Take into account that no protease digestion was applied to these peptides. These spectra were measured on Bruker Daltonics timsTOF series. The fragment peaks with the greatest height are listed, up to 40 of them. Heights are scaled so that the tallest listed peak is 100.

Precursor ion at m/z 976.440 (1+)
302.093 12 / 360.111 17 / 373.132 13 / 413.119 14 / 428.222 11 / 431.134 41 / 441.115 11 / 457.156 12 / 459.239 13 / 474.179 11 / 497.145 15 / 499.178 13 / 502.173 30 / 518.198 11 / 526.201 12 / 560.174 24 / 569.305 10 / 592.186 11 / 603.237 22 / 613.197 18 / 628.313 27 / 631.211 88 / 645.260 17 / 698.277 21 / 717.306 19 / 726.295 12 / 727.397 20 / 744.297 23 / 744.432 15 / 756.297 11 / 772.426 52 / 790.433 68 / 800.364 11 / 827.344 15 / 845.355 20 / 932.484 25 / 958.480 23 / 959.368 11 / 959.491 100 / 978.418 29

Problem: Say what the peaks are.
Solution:
ion	m/z
b4	431.134
b5	502.173
b6	631.211
b7	744.297
b8	845.355
b4-18	413.119
b6-18	613.197
b7-18	726.295
b8-18	827.344
a5	474.179
internal-DDA	302.093

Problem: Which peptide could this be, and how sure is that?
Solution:
1) AEDDAELTL [0.99]

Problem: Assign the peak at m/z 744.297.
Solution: The annotation at m/z 744.297 is b7, which stands for the first 7 residues (AEDDAEL), charge 1+.